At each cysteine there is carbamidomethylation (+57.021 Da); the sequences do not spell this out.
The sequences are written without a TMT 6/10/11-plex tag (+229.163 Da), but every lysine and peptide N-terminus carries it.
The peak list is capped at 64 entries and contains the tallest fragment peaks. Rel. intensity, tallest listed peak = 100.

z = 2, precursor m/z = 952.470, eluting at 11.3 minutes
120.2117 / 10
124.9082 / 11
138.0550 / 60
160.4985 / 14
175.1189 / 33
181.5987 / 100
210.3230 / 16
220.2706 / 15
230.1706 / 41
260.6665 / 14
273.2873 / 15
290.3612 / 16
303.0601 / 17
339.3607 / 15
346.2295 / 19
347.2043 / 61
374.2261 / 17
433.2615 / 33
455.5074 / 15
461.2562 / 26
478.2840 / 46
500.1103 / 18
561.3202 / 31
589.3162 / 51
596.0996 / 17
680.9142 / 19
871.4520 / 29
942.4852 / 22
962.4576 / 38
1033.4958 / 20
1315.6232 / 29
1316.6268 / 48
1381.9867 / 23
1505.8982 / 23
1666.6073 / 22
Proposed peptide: GSSQPGQAPSAGTSDTAR
How sure: good
Also possible: none
Mods: only the fixed ones | Formula: C73[13C]4H127N24[15N]O31 | Theoretical neutral mass: 1902.9234 Da | Intensity explained: 46%
Interpreted peaks: 347.2043 (y3); 589.3162 (b4); 230.1706 (cleaved tag); 962.4576 (y10); 433.2615 (a3); 175.1189 (y1); 561.3202 (a4); 871.4520 (b7); 1315.6232 (y14); 461.2562 (b3); 942.4852 (b8); 1033.4958 (y11); 346.2295 (a2); 374.2261 (b2)

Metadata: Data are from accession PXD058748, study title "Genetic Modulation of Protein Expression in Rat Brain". The sample was obtained from Rattus norvegicus. Recorded for this sample: material: whole brain. The digestion used trypsin. Spectra were recorded on Orbitrap Fusion using HCD fragmentation.